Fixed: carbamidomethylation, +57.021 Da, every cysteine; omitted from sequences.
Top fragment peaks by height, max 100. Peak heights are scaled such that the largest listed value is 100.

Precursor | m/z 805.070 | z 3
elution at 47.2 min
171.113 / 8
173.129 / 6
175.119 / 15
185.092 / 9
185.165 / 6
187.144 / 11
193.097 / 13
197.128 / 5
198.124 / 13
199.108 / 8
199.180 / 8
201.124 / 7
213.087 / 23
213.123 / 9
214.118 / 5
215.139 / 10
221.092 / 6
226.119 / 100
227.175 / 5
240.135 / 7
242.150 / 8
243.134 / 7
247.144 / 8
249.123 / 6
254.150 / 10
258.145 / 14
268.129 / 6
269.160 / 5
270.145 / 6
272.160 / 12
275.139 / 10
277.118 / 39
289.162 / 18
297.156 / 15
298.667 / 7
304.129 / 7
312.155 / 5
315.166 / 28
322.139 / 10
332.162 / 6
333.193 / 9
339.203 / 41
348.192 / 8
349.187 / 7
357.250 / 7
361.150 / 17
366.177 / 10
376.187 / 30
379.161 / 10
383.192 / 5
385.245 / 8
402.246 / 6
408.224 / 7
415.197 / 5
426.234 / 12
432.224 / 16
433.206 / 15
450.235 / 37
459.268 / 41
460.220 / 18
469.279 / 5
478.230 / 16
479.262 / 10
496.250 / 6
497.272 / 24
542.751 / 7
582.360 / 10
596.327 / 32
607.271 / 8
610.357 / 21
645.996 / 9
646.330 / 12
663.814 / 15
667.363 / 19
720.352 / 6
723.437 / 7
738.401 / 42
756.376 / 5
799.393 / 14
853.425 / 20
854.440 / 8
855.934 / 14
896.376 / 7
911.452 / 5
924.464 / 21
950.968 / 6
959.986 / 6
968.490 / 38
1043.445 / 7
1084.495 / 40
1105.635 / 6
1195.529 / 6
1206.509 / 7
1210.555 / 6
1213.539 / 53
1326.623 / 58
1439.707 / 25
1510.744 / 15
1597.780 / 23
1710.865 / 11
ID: TGVGYPQLSAIIECADAAHGLGGR, 0.99
PTMs: only the fixed ones
Elemental formula: C103H165N31O34S
Theoretical neutral mass: 2412.1856 Da
Cleavages seen: 19 of 23
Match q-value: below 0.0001
Protein match: GMP reductase (guaC, B6ERC3)
Observed mass: 2412.188 Da
Order not shown by the fragments: T1-V3, P6-Q7
Ions assigned: 175.119 = y1, 289.162 = y3, 402.246 = y4, 459.268 = y5, 596.327 = y6, 298.667 = y6^2, 667.363 = y7, 738.401 = y8, 853.425 = y9, 924.464 = y10, 1084.495 = y11, 542.751 = y11^2, 1213.539 = y12, 607.271 = y12^2, 1326.623 = y13, 663.814 = y13^2, 1439.707 = y14, 720.352 = y14^2, 1510.744 = y15, 1597.780 = y16, 799.393 = y16^2, 1710.865 = y17, 855.934 = y17^2, 968.490 = y19^2, 258.145 = b3, 315.166 = b4, 478.230 = b5, 1195.529 = y12-18, 911.452 = y18-17^2, 240.135 = b3-18, 297.156 = b4-18, 460.220 = b5-18, 450.235 = a5, 171.113 = int. GL, 173.129 = int. LS-28, 193.097 = int. GY-28, 198.124 = int. PQ-28, 199.180 = int. II-28, 201.124 = int. LS, 214.118 = int. GVG, 215.139 = int. IE-28, 221.092 = int. GY, 226.119 = int. PQ, 227.175 = int. II, 242.150 = int. QL, 243.134 = int. IE, 254.150 = int. LSA-18, 272.160 = int. LSA, 339.203 = int. PQL, 385.245 = int. LSAI, 426.234 = int. PQLS, 497.272 = int. PQLSA, 610.357 = int. PQLSAI

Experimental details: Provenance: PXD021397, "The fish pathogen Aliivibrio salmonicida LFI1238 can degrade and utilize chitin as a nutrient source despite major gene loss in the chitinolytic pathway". The origin of the sample is Aliivibrio salmonicida LFI1238. Sample conditions: strain: LFI1238; medium: minimal medium with 1% beta-chitin as sole carbon source; time: mid-exponential phase. The proteins underwent trypsin digestion. How were the spectra acquired? On Q Exactive, using HCD.